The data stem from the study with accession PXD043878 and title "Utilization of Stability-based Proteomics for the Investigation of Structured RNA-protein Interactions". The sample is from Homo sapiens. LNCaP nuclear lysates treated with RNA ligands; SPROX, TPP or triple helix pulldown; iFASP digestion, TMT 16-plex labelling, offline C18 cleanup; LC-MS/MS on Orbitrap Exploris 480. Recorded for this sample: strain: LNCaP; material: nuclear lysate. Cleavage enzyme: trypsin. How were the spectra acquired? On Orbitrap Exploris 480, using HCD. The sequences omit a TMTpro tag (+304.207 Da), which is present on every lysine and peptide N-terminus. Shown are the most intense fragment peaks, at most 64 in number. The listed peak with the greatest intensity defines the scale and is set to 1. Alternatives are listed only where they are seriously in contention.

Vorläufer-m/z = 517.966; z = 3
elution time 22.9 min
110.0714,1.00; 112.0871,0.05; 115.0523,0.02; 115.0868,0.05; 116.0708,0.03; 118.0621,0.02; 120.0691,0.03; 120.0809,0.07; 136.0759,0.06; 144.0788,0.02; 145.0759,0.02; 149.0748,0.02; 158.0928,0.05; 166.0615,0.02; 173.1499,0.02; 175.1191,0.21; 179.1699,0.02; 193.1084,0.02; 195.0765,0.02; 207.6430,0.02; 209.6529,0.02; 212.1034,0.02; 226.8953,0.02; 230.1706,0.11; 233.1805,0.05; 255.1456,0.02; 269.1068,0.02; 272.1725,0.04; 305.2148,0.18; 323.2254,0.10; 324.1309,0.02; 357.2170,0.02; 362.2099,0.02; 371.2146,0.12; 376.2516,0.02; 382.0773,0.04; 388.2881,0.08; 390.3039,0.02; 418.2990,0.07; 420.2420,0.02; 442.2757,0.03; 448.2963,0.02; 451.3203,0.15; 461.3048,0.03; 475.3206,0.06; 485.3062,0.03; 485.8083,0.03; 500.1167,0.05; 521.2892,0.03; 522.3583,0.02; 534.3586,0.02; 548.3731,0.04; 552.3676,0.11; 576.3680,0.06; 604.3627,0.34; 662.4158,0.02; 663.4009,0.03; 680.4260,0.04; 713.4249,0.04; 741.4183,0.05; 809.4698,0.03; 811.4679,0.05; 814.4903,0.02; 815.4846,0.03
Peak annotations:
y1+ +K: 451.3203
y2+ +T: 552.3676
y3+ +Q: 680.4260
y4+ +M: 811.4679
b1+ +I: 418.2990
b2+ +G: 475.3206
b3+ +E: 604.3627
b4+ +H: 741.4183
b4++: 371.2146
y2-H2O+: 534.3586
y3-H2O+: 662.4158
y3-NH3+: 663.4009
b4-H2O++: 362.2099
a1+: 390.3039
a3+: 576.3680
a4+: 713.4249
internal HM: 269.1068
internal GEH: 324.1309
H immonium: 110.0714
intact tag: 305.2148
Match: IGEHMQTK (confidence 0.99)
Modified residues: only the fixed ones | Calculated monoisotopic mass: 1550.8736 Da | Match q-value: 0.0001 | Protein match: Bromodomain-containing protein 1 (BRD1, O95696) | Location: 974-981 | Protein's organism: Homo sapiens | Observed mass: 1550.876 Da